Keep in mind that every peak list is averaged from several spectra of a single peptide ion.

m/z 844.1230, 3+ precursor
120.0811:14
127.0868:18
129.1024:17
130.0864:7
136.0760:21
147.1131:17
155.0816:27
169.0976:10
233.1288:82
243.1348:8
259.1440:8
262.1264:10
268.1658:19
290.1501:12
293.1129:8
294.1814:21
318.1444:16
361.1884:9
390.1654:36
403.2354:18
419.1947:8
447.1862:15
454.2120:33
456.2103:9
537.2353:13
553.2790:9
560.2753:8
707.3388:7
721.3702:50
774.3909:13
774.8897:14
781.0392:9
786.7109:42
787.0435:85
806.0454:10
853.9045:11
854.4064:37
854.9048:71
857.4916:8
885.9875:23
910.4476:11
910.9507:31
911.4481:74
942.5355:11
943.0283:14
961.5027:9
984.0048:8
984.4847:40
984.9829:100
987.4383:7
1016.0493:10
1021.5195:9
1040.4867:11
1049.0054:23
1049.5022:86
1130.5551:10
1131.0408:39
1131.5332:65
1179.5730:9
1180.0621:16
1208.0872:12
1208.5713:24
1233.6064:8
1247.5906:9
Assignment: VGETLM(+15.99)IGDEVTVTVLGVKGNQVR (prob. 0.60); alternatively something else (prob. 0.40)
Peak labels:
y(17)²⁺	885.9875
a(2)	129.1024
y(18)²⁺ iso1	943.0283
y(18)²⁺	942.5355
y(19)²⁺	1016.0493
y(8)	857.4916

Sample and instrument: Species of origin: Escherichia coli. Fragmentation was done with HCD.